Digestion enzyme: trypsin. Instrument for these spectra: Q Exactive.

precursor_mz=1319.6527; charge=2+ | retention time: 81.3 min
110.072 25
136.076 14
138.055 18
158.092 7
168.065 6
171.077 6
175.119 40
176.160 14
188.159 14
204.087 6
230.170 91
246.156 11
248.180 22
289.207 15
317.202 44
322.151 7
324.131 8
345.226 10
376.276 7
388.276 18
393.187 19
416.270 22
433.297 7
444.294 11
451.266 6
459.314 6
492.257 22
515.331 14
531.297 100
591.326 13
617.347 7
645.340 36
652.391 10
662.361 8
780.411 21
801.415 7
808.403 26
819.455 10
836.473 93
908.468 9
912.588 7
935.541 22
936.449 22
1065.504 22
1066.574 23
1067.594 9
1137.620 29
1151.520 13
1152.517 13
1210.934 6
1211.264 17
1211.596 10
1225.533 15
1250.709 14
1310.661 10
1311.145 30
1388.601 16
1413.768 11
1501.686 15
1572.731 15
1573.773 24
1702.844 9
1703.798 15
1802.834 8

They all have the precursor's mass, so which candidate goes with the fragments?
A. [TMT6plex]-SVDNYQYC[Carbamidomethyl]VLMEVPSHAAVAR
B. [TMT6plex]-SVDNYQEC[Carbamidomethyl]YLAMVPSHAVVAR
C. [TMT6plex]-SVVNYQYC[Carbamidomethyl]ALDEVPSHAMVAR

Answer: B

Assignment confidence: almost certain, 99%
Identified fragments:
110.072  immonium H
136.076  immonium Y
158.092  y1-NH3
175.119  y1
230.170  whole tag
246.156  y2
289.207  a1
317.202  b1
322.151  internal-PSH
345.226  y3
388.276  a2
393.187  internal-PSHA
416.270  b2
444.294  y4
492.257  internal-PSHAV
515.331  y5
531.297  b3
591.326  internal-PSHAVV
617.347  y12-NH3 2+
645.340  b4
652.391  y6
780.411  a5
808.403  b5
819.455  y8-NH3
836.473  y8
935.541  y9
1065.504  b7
1066.574  y10
1137.620  y11
1225.533  b8
1250.709  y12
1311.145  precursor-NH3 2+
1388.601  b9
1413.768  y13
1501.686  b10
1572.731  b11
1702.844  y15
1802.834  b13